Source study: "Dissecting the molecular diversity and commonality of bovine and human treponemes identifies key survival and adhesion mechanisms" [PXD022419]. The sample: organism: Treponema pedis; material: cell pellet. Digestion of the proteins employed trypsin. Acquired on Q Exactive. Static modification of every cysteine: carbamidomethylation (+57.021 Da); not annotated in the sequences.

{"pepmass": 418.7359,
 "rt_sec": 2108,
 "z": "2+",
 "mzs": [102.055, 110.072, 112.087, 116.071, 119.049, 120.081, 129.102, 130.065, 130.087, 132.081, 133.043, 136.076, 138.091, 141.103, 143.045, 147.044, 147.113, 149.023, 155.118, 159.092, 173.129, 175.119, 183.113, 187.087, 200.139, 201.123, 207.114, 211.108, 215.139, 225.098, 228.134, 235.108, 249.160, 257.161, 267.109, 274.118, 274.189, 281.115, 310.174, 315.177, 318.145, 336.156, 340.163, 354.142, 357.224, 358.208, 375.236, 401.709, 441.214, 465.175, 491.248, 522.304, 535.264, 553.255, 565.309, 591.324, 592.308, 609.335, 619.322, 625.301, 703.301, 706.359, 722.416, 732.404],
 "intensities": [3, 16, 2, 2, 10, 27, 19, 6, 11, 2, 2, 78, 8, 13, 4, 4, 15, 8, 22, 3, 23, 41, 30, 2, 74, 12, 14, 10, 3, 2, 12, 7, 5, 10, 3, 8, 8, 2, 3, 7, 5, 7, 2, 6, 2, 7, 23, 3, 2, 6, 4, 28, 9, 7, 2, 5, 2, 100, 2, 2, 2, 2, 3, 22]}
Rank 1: NLSFTVR, 99%
Modifications: none
Share of listed intensity explained: 58%
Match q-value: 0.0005
Measured neutral mass: 835.457 Da
Stretches of unproven order: none
Assignments: 112.087 immonium R-NH3; 120.081 immonium F; 173.129 LS-CO internal; 175.119 y1; 183.113 LS-H2O internal; 200.139 a2; 201.123 LS internal; 207.114 SF-CO internal; 211.108 b2-NH3; 228.134 b2; 235.108 SF internal; 257.161 y2-NH3; 274.189 y2; 318.145 SFT-H2O internal; 336.156 SFT internal; 357.224 y3-H2O; 358.208 y3-NH3; 375.236 y3; 522.304 y4; 591.324 y5-H2O; 592.308 y5-NH3; 609.335 y5; 722.416 y6